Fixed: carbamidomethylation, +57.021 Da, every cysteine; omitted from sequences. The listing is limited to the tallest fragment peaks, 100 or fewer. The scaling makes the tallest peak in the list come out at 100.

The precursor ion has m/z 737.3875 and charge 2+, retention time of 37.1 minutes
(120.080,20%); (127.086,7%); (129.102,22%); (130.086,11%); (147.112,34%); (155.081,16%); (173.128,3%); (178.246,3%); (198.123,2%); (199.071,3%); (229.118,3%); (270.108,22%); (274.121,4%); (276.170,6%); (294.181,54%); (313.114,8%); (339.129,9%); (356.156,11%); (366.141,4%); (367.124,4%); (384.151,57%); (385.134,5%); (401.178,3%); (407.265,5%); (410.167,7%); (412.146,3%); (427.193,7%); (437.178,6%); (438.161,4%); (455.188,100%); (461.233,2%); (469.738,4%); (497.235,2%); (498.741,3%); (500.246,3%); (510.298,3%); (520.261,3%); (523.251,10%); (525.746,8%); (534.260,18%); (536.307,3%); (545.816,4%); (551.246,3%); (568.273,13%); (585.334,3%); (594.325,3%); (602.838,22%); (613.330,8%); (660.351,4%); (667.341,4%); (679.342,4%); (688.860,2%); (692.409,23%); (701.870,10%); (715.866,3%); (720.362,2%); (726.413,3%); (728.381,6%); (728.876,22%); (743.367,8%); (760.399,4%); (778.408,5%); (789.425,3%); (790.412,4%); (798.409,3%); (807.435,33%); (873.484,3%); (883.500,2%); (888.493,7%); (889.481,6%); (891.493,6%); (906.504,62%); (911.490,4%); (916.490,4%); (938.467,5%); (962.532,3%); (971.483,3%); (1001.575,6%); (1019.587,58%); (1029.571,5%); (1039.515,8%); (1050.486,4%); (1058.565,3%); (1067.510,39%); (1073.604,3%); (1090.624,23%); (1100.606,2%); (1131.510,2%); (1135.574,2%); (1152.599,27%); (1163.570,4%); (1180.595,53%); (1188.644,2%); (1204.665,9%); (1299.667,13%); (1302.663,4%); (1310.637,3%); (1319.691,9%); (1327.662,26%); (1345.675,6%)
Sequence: [+26.0157]-AGDNALVDREIFK (prob. 70%)
Assignments: 120.080 (imm(F)) | 127.086 (a2) | 129.102 (y1-H2O) | 130.086 (y1-NH3) | 147.112 (y1) | 155.081 (b2) | 270.108 (b3) | 276.170 (y2-H2O) | 294.181 (y2) | 356.156 (a4) | 366.141 (b4-H2O) | 367.124 (b4-NH3) | 384.151 (b4) | 401.178 (DRE internal) | 407.265 (y3) | 427.193 (a5) | 437.178 (b5-H2O) | 438.161 (b5-NH3) | 455.188 (b5) | 469.738 (b9++) | 500.246 (VDRE internal) | 510.298 (y8++) | 525.746 (b10-NH3++) | 534.260 (b10++) | 536.307 (y4) | 545.816 (y9++) | 551.246 (b6-NH3) | 568.273 (b6) | 594.325 (y10-NH3++) | 602.838 (y10++) | 660.351 (y11++) | 667.341 (b7) | 688.860 (y12++) | 692.409 (y5) | 728.381 (prec-H2O++) | 728.876 (prec-NH3++) | 789.425 (y6-H2O) | 790.412 (y6-NH3) | 807.435 (y6) | 888.493 (y7-H2O) | 889.481 (y7-NH3) | 906.504 (y7) | 938.467 (b9) | 1001.575 (y8-H2O) | 1019.587 (y8) | 1039.515 (a10) | 1050.486 (b10-NH3) | 1067.510 (b10) | 1073.604 (y9-NH3) | 1090.624 (y9) | 1152.599 (a11) | 1163.570 (b11-NH3) | 1180.595 (b11) | 1204.665 (y10) | 1299.667 (a12) | 1302.663 (y11-NH3) | 1310.637 (b12-NH3) | 1319.691 (y11) | 1327.662 (b12)

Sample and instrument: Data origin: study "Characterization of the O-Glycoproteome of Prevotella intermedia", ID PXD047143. The sample originates from Prevotella intermedia ATCC 25611 = DSM 20706. Recorded for this sample: strain: ATCC 25611. The peptides come from proteins digested with trypsin. Data were collected on Orbitrap Fusion Lumos.